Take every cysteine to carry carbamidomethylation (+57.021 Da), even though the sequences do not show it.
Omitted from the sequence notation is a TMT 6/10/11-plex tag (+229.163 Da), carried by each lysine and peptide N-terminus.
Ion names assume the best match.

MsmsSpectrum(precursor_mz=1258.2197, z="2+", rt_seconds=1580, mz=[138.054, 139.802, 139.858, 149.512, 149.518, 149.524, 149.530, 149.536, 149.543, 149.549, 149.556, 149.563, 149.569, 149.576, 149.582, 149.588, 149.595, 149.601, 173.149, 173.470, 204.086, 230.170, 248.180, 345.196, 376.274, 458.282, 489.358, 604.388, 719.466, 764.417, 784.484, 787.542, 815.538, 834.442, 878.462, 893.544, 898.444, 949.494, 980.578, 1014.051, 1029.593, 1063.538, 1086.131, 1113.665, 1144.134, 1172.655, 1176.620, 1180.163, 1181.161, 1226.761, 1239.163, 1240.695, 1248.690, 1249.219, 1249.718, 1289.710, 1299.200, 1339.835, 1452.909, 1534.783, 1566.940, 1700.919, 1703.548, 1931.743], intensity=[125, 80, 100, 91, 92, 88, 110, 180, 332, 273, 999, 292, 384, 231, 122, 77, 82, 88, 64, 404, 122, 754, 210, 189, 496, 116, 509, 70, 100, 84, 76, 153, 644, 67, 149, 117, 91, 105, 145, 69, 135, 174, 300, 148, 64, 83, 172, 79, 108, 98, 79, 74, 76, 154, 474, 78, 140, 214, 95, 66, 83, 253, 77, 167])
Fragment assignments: y1+ 376.274 | y2+ 489.358 | y3+ 604.388 | y4+ 764.417 | y5+ 878.462 | y6+ 949.494 | y7+ 1063.538 | y8+ 1176.620 | y9+ 1289.710 | y13+ 1700.919 | y14++ 1029.593 | y15++ 1086.131 | b1+ 345.196 | b2+ 458.282 | b3+ 815.538 | b6+ 1113.665 | b7+ 1226.761 | b8+ 1339.835 | b9+ 1452.909 | b10+ 1566.940 | b14++ 1014.051 | a3+ 787.542 | precursor-H2O++ 1249.219 | precursor-NH3++ 1249.718 | cleaved tag 230.170
Potential peptides:
  DLKPSNLLLNANCDLK - 90%
Formula: C102[13C]12H194N25[15N]3O32S
Monoisotopic mass: 2514.4448 Da
Intensity explained: 48%
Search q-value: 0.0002
Protein: Mitogen-activated protein kinase (CTHT_0048470, G0SB08)
Position in protein: 145-160
Measured neutral mass: 2514.425 Da

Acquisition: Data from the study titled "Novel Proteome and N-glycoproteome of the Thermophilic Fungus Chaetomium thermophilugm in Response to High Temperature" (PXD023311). The sample was taken from Thermochaetoides thermophila. Experimental condition: strain: CGMCC 3.17990; material: mycelium; medium: CCM medium; time: 3 days growth; temperature: 30, 50 and 55 °C mixed in one TMT set; fraction: 15. Digestion protease: trypsin. Instrument used: Q Exactive Plus. Fragmentation used: HCD.